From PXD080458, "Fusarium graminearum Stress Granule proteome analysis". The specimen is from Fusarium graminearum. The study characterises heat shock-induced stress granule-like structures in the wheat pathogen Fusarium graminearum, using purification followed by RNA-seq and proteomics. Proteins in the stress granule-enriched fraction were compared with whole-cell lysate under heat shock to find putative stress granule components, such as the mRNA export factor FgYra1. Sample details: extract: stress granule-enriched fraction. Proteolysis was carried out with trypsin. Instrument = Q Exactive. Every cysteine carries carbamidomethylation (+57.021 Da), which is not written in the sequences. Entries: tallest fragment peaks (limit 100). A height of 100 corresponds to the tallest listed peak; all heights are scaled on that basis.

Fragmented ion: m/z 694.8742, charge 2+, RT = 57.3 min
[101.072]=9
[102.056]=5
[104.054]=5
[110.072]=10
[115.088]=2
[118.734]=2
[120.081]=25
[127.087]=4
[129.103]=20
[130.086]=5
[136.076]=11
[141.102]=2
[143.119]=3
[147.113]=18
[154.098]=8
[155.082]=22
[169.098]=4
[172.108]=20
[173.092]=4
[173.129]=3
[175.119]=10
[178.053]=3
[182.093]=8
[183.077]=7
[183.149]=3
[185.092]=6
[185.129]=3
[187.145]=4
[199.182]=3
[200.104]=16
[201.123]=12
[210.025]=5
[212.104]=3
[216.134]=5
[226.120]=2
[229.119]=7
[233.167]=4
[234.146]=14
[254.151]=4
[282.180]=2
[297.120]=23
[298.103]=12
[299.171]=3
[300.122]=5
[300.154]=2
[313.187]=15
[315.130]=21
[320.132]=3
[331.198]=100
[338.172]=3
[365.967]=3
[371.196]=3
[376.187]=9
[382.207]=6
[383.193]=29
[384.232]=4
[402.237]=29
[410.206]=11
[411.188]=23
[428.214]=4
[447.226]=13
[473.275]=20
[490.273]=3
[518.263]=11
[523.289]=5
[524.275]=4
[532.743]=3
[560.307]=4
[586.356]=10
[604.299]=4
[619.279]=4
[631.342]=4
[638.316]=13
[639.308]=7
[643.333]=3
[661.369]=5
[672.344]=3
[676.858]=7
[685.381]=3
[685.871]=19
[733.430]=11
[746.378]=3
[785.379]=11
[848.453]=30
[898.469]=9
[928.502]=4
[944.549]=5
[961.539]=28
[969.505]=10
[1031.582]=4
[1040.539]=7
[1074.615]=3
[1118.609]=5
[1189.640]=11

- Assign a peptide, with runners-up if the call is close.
  QADIIDFLAAPSK (0.99)

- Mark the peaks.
  147.113 = y1 +K | 234.146 = y2 +S | 331.198 = y3 +P | 402.237 = y4 +A | 473.275 = y5 +A | 586.356 = y6 +L | 733.430 = y7 +F | 848.453 = y8 +D | 961.539 = y9 +I | 1074.615 = y10 +I | 1189.640 = y11 +D | 200.104 = b2 +QA | 315.130 = b3 +D | 428.214 = b4 +I | 129.103 = y1-H2O | 130.086 = y1-NH3 | 216.134 = y2-H2O | 313.187 = y3-H2O | 182.093 = b2-H2O | 183.077 = b2-NH3 | 297.120 = b3-H2O | 298.103 = b3-NH3 | 410.206 = b4-H2O | 411.188 = b4-NH3 | 523.289 = b5-H2O | 524.275 = b5-NH3 | 638.316 = b6-H2O | 639.308 = b6-NH3 | 785.379 = b7-H2O | 898.469 = b8-H2O | 969.505 = b9-H2O | 1040.539 = b10-H2O | 101.072 = a1 | 172.108 = a2 | 685.871 = parent-H2O 2+ | 141.102 = internal-AP-CO | 169.098 = internal-AP | 185.092 = internal-PS | 185.129 = internal-LA | 201.123 = internal-DI-CO | 229.119 = internal-DI | 300.154 = internal-ADI | 376.187 = internal-IDF | 447.226 = internal-DFLA | 120.081 = imm(F)

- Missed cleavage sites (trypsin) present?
  None were missed.

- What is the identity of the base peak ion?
  The signal at m/z 331.198 is annotated y3: the last 3 residues (PSK), charge 1+.

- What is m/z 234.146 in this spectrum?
  It is y2 at m/z 234.146: the last 2 residues (SK), charge 1+.